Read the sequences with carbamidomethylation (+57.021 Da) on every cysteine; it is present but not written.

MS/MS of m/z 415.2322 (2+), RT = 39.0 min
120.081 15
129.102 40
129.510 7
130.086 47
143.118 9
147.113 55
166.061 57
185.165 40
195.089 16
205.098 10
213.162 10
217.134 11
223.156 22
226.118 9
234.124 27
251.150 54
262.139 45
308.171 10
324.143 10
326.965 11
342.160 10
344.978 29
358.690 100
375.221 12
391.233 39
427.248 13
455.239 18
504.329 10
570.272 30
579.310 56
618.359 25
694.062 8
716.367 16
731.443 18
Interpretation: IHGFIDK
Confidence: probable
Competing matches: IHGFLDK (outside chance)
The sequence fits with Ile and with Leu.
PTMs: none; Elemental formula: C39H60N10O10; Monoisotopic mass: 828.4494 Da; Intensity explained: 60%; Bond coverage: 6 of 6; Observed mass: 828.450 Da; Specificity: one end was not made by the enzyme; Stretches of unproven order: none
What each peak is (best match): 120.08 [F immonium]; 129.10 [y1-H2O+]; 130.09 [y1-NH3+]; 147.11 [y1+]; 195.09 [HG internal]; 205.10 [GF internal]; 223.16 [a2+]; 251.15 [b2+]; 262.14 [y2+]; 308.17 [b3+]; 358.69 [y6++]; 375.22 [y3+]; 427.25 [a4+]; 455.24 [b4+]; 579.31 [y5+]; 716.37 [y6+]

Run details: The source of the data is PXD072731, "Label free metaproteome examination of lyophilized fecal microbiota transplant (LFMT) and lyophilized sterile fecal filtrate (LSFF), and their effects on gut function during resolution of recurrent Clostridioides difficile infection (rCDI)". The sample was prepared from Homo sapiens. The protease here was trypsin. Note that the data were acquired on Orbitrap Exploris 480 with HCD fragmentation.